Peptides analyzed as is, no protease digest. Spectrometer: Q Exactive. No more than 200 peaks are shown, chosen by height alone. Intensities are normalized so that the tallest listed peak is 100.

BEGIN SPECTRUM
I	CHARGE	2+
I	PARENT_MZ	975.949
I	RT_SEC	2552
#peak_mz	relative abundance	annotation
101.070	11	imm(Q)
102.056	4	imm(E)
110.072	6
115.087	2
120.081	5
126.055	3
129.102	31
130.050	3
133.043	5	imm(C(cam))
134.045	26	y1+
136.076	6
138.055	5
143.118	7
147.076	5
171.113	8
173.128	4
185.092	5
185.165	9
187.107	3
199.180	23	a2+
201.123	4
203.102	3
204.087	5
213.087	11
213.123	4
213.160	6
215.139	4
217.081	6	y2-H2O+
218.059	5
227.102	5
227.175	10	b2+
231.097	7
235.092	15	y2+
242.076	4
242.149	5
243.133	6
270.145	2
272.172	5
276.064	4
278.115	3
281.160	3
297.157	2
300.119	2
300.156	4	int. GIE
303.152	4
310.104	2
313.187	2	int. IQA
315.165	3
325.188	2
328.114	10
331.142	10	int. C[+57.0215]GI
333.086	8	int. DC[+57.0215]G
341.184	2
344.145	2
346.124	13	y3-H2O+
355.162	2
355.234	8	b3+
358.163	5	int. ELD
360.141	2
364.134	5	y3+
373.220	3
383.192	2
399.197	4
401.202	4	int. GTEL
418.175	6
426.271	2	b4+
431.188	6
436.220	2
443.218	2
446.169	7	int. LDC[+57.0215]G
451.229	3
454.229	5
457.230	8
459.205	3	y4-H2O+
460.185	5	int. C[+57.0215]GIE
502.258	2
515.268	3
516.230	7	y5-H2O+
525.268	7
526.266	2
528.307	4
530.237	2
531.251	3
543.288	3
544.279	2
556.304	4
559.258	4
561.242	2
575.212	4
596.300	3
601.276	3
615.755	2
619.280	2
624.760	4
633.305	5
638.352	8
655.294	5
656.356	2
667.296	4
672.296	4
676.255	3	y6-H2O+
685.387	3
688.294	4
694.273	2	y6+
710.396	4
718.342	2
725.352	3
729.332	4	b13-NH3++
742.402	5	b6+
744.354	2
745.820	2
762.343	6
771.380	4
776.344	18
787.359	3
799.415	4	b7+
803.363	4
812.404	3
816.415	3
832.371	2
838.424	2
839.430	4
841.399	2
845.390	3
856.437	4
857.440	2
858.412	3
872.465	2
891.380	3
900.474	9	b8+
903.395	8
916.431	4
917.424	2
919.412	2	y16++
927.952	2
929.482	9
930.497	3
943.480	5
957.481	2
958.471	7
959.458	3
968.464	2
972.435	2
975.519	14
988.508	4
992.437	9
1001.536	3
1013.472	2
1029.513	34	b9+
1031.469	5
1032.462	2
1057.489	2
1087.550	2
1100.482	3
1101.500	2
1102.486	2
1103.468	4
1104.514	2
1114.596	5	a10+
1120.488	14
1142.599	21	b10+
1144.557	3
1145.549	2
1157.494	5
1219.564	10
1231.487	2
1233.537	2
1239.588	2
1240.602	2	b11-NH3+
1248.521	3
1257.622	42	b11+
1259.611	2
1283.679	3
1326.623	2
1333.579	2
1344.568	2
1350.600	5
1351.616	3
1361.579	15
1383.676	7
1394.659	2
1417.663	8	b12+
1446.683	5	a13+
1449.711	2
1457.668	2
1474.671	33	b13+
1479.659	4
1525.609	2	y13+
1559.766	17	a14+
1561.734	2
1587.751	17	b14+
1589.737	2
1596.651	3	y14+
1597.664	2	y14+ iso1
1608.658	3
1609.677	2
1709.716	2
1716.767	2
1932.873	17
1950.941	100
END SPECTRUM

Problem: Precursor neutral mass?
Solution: Subtract 1.00728 from the m/z and multiply the result by 2: 1949.883 Da.

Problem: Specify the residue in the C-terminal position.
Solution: Aspartate [D].

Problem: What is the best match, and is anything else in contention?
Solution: IIQAC[+57.0215]RGTELDC[+57.0215]GIETD [very strong]

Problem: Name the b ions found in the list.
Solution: b2, b3, b4, b6, b7, b8, b9, b10, b11, b12, b13 and b14.

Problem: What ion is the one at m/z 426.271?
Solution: m/z 426.271 is b4+: the first 4 residues (IIQA), charge 1+.